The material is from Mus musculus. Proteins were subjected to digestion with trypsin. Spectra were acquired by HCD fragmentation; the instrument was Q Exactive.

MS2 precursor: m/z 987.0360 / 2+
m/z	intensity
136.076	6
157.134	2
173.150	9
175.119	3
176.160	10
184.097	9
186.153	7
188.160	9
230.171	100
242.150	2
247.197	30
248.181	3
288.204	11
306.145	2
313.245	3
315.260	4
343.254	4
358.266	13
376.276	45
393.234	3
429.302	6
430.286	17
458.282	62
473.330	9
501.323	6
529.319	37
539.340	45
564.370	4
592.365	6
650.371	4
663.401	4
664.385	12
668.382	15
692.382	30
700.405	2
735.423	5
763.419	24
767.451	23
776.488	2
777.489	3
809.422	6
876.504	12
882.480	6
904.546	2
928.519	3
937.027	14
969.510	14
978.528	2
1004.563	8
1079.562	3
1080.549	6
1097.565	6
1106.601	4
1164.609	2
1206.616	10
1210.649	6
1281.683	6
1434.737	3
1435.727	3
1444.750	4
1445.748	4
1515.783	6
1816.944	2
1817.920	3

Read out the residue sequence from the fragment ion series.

The precursor has m/z 987.0360 and charge 2+, which gives a neutral mass of 1972.057 Da.

With water plus a proton (19.018) as the starting point, the y ladder from the C-terminus reads:
y1 376.276: +357.258 = K(+229.16)
y2 539.340: +163.064 = Y
y3 668.382: +129.042 = E
y4 767.451: +99.069 = V
y5 882.480: +115.029 = D
y6 969.510: +87.030 = S
y7 1097.565: +128.055 = Q
y8 1210.649: +113.084 = L/I
y9 1281.683: +71.034 = A
y10 1444.750: +163.067 = Y
y11 1515.783: +71.033 = A
The whole peptide (MH+) lies 457.28 above the last y ion, matching tentatively D + L/I, or E + V, after taking off the terminal +229.16, order unknown

b series (read from the N-terminus; start 1.007, a proton):
b? 458.282: +457.275 = tentatively D + L/I, or E + V, or M + P, after taking off the terminal +229.16, order unknown
b? 529.319: +71.037 = A
b? 692.382: +163.063 = Y
b? 763.419: +71.037 = A
b? 876.504: +113.085 = L/I
b? 1004.563: +128.059 = Q
b? 1206.616: +202.053 = tentatively D + S, order unknown
b? 1434.737: +228.121 = tentatively D + L/I, or E + V, order unknown
Last b ion to whole peptide (MH+, less water): 520.32 = tentatively K(+229.16) + Y, order unknown

Together the steps give <gap 457.275>AYALQSDVEYK(tmt), with each open stretch written as its mass. I and L are not distinguished.

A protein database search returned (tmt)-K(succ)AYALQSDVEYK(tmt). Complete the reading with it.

457.275 = (tmt)-K(succ) (calculated 457.274)
Whole peptide: calculated 1972.056 Da, measured 1972.057.

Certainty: probable, 90%
What each peak is:
* 376.276 = y1
* 539.340 = y2
* 668.382 = y3
* 767.451 = y4
* 882.480 = y5
* 969.510 = y6
* 1097.565 = y7
* 1210.649 = y8
* 1281.683 = y9
* 1444.750 = y10
* 1515.783 = y11
* 458.282 = b1
* 529.319 = b2
* 692.382 = b3
* 763.419 = b4
* 876.504 = b5
* 1004.563 = b6
* 1206.616 = b8
* 1434.737 = b10
* 358.266 = y1-18
* 650.371 = y3-18
* 1079.562 = y7-18
* 1080.549 = y7-17
* 430.286 = a1
* 501.323 = a2
* 664.385 = a3
* 735.423 = a4
* 978.528 = prec-17^2+
* 242.150 = LQ internal
* 306.145 = AYA internal
* 136.076 = immonium Y
* 230.171 = cleaved tag
* 1445.748 = y10 13C